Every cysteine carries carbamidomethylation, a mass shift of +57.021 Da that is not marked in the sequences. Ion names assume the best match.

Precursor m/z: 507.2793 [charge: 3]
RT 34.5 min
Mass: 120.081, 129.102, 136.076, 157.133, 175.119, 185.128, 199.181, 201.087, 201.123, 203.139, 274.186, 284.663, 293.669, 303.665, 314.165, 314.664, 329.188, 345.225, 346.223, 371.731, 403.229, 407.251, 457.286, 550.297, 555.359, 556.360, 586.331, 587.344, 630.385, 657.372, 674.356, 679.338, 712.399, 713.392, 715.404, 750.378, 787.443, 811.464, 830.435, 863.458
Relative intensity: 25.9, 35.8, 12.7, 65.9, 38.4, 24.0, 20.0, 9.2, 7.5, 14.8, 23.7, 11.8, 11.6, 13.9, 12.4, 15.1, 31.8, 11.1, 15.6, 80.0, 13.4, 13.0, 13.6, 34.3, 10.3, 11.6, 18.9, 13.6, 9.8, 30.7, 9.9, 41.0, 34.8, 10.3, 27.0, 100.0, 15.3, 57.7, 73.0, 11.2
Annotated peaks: 175.119 -> y1; 274.186 -> y2; 403.229 -> y3; 550.297 -> y4; 679.338 -> y5; 750.378 -> y6; 863.458 -> y7; 329.188 -> b3; 457.286 -> b4; 586.331 -> b5; 293.669 -> b5(2+); 657.372 -> b6; 284.663 -> b5-H2O(2+); 120.081 -> immonium F
Possible identities: {"RATKEAIAEFEVR": 0.99}
PTMs: none | Calculated monoisotopic mass: 1518.8154 Da | Bonds covered: 10 of 12 | Stretches of unproven order: R1-T3

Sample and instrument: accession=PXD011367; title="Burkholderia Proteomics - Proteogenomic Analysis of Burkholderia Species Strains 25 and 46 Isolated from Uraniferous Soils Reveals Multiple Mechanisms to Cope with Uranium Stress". Source species: Burkholderia sp. H5.7(2011). Sample details: strain: SRS-46; genome: SAMN08567954; material: cells; treatment: uranyl nitrate; dose: 1000 µM uranium; time: 1 day; medium: 4 M medium with 0.04% yeast extract. The sample was digested using trypsin. Acquired on Q Exactive.